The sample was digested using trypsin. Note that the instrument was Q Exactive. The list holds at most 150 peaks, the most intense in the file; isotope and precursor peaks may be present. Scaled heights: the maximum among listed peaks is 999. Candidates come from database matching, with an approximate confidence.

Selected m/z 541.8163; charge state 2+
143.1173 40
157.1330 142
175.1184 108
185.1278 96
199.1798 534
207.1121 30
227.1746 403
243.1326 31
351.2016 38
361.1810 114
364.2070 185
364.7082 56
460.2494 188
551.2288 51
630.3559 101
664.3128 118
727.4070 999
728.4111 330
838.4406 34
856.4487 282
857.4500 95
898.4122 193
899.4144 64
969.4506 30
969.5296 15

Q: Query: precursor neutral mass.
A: The calculation (m/z − 1.00728) × 2 returns 1081.618 Da.

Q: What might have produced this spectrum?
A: ILEPGIVGER
Assignment confidence: confident

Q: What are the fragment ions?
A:
ion	m/z
y1	175.12
a2	199.18
b2	227.17
int(LE)	243.13
y3	361.18
y7 2+	364.21
y7 2+ isotope	364.71
y4	460.25
y6	630.36
y7	727.41
y7 isotope	728.41
y8-H2O	838.44
y8	856.45
y8 isotope	857.45
y9	969.53

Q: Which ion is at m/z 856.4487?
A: m/z 856.4487: y8, the last 8 residues (EPGIVGER), charge 1+.

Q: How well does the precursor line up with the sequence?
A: The error is +4.5 ppm, given a calculated m/z of 541.8139.

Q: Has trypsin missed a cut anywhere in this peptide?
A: None.

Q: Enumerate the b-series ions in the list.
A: b2.